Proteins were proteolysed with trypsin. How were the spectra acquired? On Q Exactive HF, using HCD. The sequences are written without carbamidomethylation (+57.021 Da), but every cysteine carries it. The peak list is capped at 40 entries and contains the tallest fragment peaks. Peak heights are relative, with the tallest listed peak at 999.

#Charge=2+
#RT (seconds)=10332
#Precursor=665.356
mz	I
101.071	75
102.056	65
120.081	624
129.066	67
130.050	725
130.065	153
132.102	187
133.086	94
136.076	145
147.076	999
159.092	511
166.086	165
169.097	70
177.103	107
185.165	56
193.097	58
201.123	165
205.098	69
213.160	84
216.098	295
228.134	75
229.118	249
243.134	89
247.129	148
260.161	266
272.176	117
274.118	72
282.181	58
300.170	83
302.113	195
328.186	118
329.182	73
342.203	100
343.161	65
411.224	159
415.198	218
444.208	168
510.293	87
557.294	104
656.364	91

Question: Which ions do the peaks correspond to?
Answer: 101.071 (imm Q), 129.066 (y1-H2O), 130.050 (y1-NH3), 147.076 (y1), 159.092 (imm W), 185.165 (int. LV-CO), 201.123 (int. LD-CO), 213.160 (int. LV), 216.098 (b2), 228.134 (int. NL), 229.118 (int. LD), 243.134 (y2-NH3), 260.161 (y2), 272.176 (int. WL-CO), 274.118 (int. DW-CO), 300.170 (int. WL), 302.113 (int. DW), 328.186 (int. DLV), 329.182 (b3), 342.203 (int. LDL), 343.161 (int. NLD), 415.198 (int. LDW), 444.208 (b4), 557.294 (b5), 656.364 (b6)

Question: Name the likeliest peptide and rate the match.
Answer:
1. TNLDLVLDWLQ (prob. 99%)

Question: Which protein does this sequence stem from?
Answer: Ras-interacting protein 1 (RASIP1, Q5U651), residues 807 to 817.

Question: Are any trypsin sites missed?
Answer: Count: 0.

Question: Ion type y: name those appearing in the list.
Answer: y1 and y2.